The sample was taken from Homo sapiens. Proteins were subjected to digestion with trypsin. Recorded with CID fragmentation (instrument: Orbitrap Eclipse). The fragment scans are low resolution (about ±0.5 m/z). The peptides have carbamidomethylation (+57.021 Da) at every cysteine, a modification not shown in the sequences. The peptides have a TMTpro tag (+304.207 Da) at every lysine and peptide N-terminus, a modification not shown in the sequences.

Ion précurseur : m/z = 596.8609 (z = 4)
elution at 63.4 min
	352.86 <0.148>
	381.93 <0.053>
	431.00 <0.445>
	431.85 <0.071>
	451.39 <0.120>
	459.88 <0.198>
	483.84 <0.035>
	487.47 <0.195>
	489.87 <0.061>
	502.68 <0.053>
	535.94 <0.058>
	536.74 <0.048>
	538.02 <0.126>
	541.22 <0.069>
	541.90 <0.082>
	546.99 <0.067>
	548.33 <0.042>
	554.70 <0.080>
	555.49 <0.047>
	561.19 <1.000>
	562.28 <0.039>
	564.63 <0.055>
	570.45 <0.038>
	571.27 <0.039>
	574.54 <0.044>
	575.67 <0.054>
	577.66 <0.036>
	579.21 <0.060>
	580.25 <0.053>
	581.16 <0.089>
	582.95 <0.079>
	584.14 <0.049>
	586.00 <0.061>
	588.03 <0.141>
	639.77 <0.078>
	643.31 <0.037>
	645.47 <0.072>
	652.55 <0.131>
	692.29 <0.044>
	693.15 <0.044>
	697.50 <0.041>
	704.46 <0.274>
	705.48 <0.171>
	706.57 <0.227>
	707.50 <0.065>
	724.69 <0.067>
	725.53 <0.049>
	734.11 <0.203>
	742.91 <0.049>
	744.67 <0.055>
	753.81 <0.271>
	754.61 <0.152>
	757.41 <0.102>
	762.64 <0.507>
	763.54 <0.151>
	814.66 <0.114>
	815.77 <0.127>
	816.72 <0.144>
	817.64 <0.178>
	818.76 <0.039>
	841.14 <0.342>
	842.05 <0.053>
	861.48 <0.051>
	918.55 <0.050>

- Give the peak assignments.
  352.86 [y4^2+]; 431.00 [y5^2+]; 451.39 [y1]; 487.47 [y6^2+]; 538.02 [y7^2+]; 652.55 [y9^2+]; 704.46 [y4]; 706.57 [b11^2+]; 734.11 [y10^2+]; 762.64 [y11^2+ or b5]; 861.48 [b6]; 918.55 [b7]

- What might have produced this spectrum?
  SSLIGVGYTQTLRPGVK - 99%

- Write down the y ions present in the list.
  y1, y4, y5, y6, y7, y9 and y10.

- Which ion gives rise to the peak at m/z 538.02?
  Ion: y7^2+. m/z: 538.02. Corresponds to the last 7 residues (TLRPGVK), charge 2+.